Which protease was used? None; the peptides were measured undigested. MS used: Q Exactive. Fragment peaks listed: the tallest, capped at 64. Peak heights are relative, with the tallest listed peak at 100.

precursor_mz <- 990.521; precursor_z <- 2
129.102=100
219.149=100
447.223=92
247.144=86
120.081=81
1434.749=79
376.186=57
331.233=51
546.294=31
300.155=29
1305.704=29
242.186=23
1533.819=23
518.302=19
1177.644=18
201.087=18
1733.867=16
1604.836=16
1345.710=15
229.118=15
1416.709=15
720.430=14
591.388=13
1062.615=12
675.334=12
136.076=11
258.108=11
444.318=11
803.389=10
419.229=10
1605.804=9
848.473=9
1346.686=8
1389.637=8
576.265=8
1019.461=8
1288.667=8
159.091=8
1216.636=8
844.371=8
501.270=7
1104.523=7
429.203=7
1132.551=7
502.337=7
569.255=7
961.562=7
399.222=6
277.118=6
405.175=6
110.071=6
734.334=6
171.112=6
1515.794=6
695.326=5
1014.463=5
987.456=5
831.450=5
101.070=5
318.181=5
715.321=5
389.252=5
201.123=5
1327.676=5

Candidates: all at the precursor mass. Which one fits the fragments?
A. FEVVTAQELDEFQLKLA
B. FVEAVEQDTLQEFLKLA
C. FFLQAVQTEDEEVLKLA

B = FVEAVEQDTLQEFLKLA. Number of matched b and y ions: 7 for A, 22 for B and 2 for C.

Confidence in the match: very strong, 99%
Peak identities: 219.15 a2 | 447.22 b4 | 247.14 b2 | 120.08 immonium F | 1434.75 y12 | 376.19 b3 | 331.23 y3 | 546.29 b5 | 300.16 internal VEA | 1305.70 y11 | 242.19 internal LK | 1533.82 y13 | 1177.64 y10 | 201.09 internal EA | 1733.87 y15 | 1604.84 y14 | 229.12 internal VE | 1416.71 y12-H2O | 720.43 y6 | 591.39 y5 | 1062.62 y9 | 675.33 b6 | 258.11 internal EQ | 444.32 y4 | 803.39 b7 | 419.23 a4 | 848.47 y7 | 1389.64 b12 | 1019.46 b9 | 1288.67 y11-NH3 | 1132.55 b10 | 502.34 internal FLKL | 961.56 y8 | 399.22 internal VEAV | 277.12 internal EF | 405.18 internal QEF | 171.11 internal AV | 1515.79 y13-H2O | 831.45 y7-NH3 | 101.07 immonium Q | 389.25 internal FLK | 201.12 internal VE-CO